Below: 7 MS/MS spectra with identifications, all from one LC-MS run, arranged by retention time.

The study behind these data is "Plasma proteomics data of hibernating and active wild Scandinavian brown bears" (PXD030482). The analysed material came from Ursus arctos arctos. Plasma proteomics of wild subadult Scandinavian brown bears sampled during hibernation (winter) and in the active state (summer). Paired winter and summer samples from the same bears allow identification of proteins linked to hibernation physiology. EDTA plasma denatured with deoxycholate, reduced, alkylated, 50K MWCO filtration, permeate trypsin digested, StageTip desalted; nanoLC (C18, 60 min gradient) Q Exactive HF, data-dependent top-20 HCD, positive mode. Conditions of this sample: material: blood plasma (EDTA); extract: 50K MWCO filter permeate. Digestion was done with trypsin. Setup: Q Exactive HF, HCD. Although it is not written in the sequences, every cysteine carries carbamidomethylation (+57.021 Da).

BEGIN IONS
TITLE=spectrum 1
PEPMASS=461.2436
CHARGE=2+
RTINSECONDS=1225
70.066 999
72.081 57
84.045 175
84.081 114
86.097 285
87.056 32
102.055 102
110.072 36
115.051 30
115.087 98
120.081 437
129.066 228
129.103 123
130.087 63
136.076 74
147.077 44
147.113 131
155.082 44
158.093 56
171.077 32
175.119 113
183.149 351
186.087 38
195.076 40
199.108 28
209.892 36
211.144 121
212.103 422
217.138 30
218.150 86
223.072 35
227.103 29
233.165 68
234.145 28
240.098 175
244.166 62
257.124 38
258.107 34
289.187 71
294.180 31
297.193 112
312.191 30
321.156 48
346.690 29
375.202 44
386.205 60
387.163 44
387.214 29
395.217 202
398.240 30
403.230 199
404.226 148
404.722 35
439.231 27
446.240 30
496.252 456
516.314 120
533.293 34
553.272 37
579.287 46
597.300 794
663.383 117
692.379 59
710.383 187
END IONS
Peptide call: GGPLTGTYR
Conf.: 99%
Not ruled out: nothing close
Ion assignments:
m/z 175.12: y1
m/z 439.23: y3
m/z 496.25: y4
m/z 597.30: y5
m/z 710.38: y6
m/z 404.23: y7++
m/z 115.05: b2
m/z 212.10: b3
m/z 158.09: y1-NH3
m/z 321.16: y2-NH3
m/z 579.29: y5-H2O
m/z 692.38: y6-H2O
m/z 346.69: y6-H2O++
m/z 395.22: y7-H2O++
m/z 87.06: a2
m/z 155.08: int. GP
m/z 183.15: int. PL-CO
m/z 211.14: int. PL
m/z 294.18: int. PLT-H2O
m/z 312.19: int. PLT
m/z 70.07: imm. P
m/z 86.10: imm. L/I
m/z 136.08: imm. Y

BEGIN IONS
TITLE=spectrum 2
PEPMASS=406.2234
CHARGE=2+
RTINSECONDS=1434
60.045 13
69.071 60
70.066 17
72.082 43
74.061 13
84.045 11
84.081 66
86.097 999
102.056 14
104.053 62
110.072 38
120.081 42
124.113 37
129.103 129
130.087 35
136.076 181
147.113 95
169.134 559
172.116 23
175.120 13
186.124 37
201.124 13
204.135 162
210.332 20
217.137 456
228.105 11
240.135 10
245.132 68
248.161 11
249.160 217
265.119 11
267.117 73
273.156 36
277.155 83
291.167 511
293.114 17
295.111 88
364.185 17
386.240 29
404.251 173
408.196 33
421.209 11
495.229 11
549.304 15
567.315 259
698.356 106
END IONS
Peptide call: IMYLSGK
Conf.: 99%
Not ruled out: nothing close
Protein match: Alpha-1-antichymotrypsin isoform X1 (SERPINA3, A0A384CNB1)
Protein positions: 449-455
Ion assignments:
m/z 147.11: y1
m/z 204.14: y2
m/z 291.17: y3
m/z 404.25: y4
m/z 567.32: y5
m/z 698.36: y6
m/z 245.13: b2
m/z 408.20: b3
m/z 129.10: y1-H2O
m/z 130.09: y1-NH3
m/z 186.12: y2-H2O
m/z 273.16: y3-H2O
m/z 386.24: y4-H2O
m/z 549.30: y5-H2O
m/z 217.14: a2
m/z 201.12: int. LS
m/z 249.16: int. YL-CO
m/z 267.12: int. MY-CO
m/z 277.16: int. YL
m/z 295.11: int. MY
m/z 364.19: int. YLS
m/z 421.21: int. YLSG
m/z 495.23: int. MYLS
m/z 60.05: imm. S
m/z 84.08: imm. K-NH3
m/z 86.10: imm. L/I
m/z 104.05: imm. M
m/z 136.08: imm. Y

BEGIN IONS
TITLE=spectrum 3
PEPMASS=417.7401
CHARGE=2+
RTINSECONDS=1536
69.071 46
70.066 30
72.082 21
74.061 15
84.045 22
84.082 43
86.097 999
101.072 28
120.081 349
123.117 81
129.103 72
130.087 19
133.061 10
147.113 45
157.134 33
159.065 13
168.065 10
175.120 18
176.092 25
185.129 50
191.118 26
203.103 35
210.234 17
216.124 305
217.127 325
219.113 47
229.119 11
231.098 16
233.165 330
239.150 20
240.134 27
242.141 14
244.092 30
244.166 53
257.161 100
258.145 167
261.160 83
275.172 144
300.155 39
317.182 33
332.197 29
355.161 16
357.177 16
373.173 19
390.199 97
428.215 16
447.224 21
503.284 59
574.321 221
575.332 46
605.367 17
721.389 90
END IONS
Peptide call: IFALDQK
Conf.: 99%
Not ruled out: nothing close
Ion assignments:
m/z 147.11: y1
m/z 275.17: y2
m/z 390.20: y3
m/z 503.28: y4
m/z 574.32: y5
m/z 721.39: y6
m/z 261.16: b2
m/z 332.20: b3
m/z 129.10: y1-H2O
m/z 130.09: y1-NH3
m/z 257.16: y2-H2O
m/z 258.15: y2-NH3
m/z 373.17: y3-NH3
m/z 233.17: a2
m/z 157.13: int. AL-CO
m/z 185.13: int. AL
m/z 191.12: int. FA-CO
m/z 219.11: int. FA
m/z 229.12: int. LD
m/z 244.09: int. DQ
m/z 300.16: int. ALD
m/z 357.18: int. LDQ
m/z 428.22: int. ALDQ
m/z 447.22: int. FALD
m/z 84.05: imm. Q-NH3
m/z 84.08: imm. K-NH3
m/z 86.10: imm. L/I
m/z 101.07: imm. Q
m/z 120.08: imm. F

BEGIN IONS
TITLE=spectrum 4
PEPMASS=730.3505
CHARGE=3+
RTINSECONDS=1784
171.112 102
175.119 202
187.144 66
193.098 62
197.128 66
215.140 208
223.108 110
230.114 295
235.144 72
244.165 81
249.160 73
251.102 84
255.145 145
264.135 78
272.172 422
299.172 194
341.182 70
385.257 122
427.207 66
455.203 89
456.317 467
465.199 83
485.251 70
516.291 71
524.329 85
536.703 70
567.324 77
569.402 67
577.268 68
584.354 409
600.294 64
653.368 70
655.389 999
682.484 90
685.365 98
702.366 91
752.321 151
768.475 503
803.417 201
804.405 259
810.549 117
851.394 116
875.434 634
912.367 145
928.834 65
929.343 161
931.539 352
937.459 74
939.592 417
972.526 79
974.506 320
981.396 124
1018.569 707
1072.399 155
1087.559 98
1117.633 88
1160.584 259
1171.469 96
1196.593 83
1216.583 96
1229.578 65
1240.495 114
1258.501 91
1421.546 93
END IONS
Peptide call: GPYHPAECCVSYIAQAIPR
Conf.: 99%
Not ruled out: nothing close
Ion assignments:
m/z 175.12: y1
m/z 272.17: y2
m/z 385.26: y3
m/z 584.35: y5
m/z 655.39: y6
m/z 768.48: y7
m/z 931.54: y8
m/z 1018.57: y9
m/z 1117.63: y10
m/z 455.20: b4
m/z 912.37: b8
m/z 1072.40: b9
m/z 536.70: b9++
m/z 1171.47: b10
m/z 1258.50: b11
m/z 255.15: y2-NH3
m/z 567.32: y5-NH3
m/z 1240.50: b11-H2O
m/z 427.21: a4
m/z 223.11: int. SY-CO
m/z 251.10: int. SY

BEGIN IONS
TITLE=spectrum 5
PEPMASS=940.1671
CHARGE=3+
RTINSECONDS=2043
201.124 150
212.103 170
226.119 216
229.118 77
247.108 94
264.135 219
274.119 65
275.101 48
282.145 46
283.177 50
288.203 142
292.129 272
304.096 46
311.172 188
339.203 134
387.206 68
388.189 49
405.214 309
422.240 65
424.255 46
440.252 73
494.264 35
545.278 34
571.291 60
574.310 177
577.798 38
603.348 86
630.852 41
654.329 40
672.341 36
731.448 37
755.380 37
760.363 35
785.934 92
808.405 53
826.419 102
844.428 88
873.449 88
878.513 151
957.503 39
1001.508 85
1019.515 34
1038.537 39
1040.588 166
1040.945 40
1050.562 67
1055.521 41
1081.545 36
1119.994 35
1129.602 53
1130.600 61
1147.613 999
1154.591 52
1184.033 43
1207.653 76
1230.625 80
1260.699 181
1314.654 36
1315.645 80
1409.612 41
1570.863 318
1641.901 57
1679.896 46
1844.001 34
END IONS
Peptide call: QYLPQLTMTTAPNVLPGDFKSQLQK
Conf.: 99%
Not ruled out: nothing close
Ion assignments:
m/z 603.35: y5
m/z 731.45: y6
m/z 878.51: y7
m/z 1050.56: y9
m/z 1147.61: y10
m/z 574.31: y10++
m/z 1260.70: y11
m/z 630.85: y11++
m/z 1570.86: y14
m/z 785.93: y14++
m/z 1641.90: y15
m/z 1844.00: y17
m/z 1038.54: y19++
m/z 1207.65: y22++
m/z 292.13: b2
m/z 405.21: b3
m/z 1129.60: y10-H2O
m/z 274.12: b2-H2O
m/z 275.10: b2-NH3
m/z 387.21: b3-H2O
m/z 388.19: b3-NH3
m/z 1230.63: b11-H2O
m/z 264.14: a2
m/z 212.10: int. PN
m/z 226.12: int. PQ
m/z 311.17: int. PNV
m/z 339.20: int. LPQ
m/z 424.26: int. PNVL
m/z 440.25: int. PQLT
m/z 545.28: int. PGDFK
m/z 571.29: int. PQLTM
m/z 672.34: int. PQLTMT
m/z 1130.60: y10-H2O 13C

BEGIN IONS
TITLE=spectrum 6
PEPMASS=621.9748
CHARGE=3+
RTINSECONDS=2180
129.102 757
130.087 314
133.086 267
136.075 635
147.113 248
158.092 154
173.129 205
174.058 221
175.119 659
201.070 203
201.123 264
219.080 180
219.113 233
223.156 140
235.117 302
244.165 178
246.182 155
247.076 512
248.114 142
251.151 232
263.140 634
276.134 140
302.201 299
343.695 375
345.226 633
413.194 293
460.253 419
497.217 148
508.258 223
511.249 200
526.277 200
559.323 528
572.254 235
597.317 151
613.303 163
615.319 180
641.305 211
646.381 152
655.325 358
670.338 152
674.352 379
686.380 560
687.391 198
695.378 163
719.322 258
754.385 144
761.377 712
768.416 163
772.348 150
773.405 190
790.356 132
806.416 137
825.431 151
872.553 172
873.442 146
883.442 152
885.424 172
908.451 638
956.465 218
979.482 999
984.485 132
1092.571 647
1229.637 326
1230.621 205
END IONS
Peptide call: MDIFQHLAFSDVDVAR
Conf.: 99%
Not ruled out: nothing close
Ion assignments:
m/z 175.12: y1
m/z 345.23: y3
m/z 460.25: y4
m/z 559.32: y5
m/z 674.35: y6
m/z 761.38: y7
m/z 908.45: y8
m/z 979.48: y9
m/z 1092.57: y10
m/z 1229.64: y11
m/z 615.32: y11++
m/z 247.08: b2
m/z 772.35: b6
m/z 885.42: b7
m/z 956.47: b8
m/z 158.09: y1-NH3
m/z 670.34: y12-H2O++
m/z 219.08: a2
m/z 219.11: int. AF
m/z 223.16: int. HL-CO
m/z 251.15: int. HL
m/z 276.13: int. FQ
m/z 413.19: int. FQH
m/z 526.28: int. IFQH

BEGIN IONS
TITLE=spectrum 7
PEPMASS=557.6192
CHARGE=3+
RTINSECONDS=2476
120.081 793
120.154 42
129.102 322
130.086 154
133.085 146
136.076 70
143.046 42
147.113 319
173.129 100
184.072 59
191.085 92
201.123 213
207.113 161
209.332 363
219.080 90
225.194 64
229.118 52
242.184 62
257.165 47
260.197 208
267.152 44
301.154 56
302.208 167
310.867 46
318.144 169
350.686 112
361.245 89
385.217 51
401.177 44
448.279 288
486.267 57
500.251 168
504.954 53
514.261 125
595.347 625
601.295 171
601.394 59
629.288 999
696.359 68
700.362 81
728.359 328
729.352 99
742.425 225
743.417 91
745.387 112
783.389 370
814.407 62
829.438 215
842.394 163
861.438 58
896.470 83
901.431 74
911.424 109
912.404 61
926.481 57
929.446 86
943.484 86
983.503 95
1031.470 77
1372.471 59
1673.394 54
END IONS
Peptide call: DLRDEVNSFFSTLK
Conf.: 99%
Not ruled out: nothing close
Ion assignments:
m/z 147.11: y1
m/z 260.20: y2
m/z 361.25: y3
m/z 448.28: y4
m/z 595.35: y5
m/z 742.43: y6
m/z 829.44: y7
m/z 943.48: y8
m/z 229.12: b2
m/z 385.22: b3
m/z 500.25: b4
m/z 629.29: b5
m/z 728.36: b6
m/z 842.39: b7
m/z 929.45: b8
m/z 129.10: y1-H2O
m/z 130.09: y1-NH3
m/z 911.42: b8-H2O
m/z 912.40: b8-NH3
m/z 201.12: a2
m/z 601.30: a5
m/z 700.36: a6
m/z 814.41: a7
m/z 401.18: int. RDE
m/z 514.26: int. LRDE
m/z 120.08: imm. F